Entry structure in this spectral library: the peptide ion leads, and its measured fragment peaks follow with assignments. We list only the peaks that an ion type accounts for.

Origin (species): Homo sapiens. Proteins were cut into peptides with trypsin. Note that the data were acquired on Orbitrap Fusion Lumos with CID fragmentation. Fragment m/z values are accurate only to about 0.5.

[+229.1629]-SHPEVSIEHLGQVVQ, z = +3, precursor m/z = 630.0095
871.72 <100> "b14++"
822.07 <60> "b13++"
772.36 <8> "b12++"
708.55 <4> "b11++"
679.83 <4> "b10++"
615.14 <14> "b9-NH3++"
581.43 <34> "b14+++"
548.40 <37> "b13+++"
454.25 <6> "b2"
340.84 <3> "b4++"
246.08 <4> "y2"
Confidence: almost certain, 99%

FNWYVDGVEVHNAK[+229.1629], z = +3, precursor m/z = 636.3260
823.91 <100> "y12++"
730.79 <89> "b12++ or y11++"
710.35 <4> "b5"
698.36 <4> "y4"
693.25 <3> "b5-NH3"
649.18 <54> "y10++"
611.26 <5> "b4"
599.61 <60> "y9++"
595.23 <2> "b4-NH3 M+1"
594.20 <5> "b4-NH3"
583.22 <3> "a4"
561.35 <5> "y3"
549.58 <14> "y12+++"
542.18 <26> "y8++"
513.50 <3> "y7++"
464.15 <14> "y6++"
449.25 <3> "b3 M+1"
448.20 <12> "b3"
447.22 <3> "y2"
376.24 <4> "y1"
262.10 <10> "b2"
245.11 <2> "b2-NH3"
Confidence: almost certain, 99%

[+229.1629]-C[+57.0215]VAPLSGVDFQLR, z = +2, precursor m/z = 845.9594
1516.72 <9> "b12"
1301.78 <24> "y12"
1275.67 <7> "b10"
1202.80 <50> "y11"
1131.76 <100> "y10"
1128.75 <71> "b9"
1034.68 <7> "y9"
1013.65 <12> "b8"
921.44 <12> "y8"
914.50 <9> "b7"
857.54 <6> "b6"
837.08 <20> "p-H2O++"
834.48 <11> "y7"
770.32 <15> "b5"
678.45 <5> "y5"
564.13 <7> "y4 M+1"
563.24 <78> "y4"
561.24 <5> "b3 M+1"
560.25 <66> "b3"
532.34 <7> "a3"
489.21 <40> "b2"
461.29 <13> "a2"
390.18 <33> "b1"
362.18 <13> "a1"
Confidence: almost certain, 99%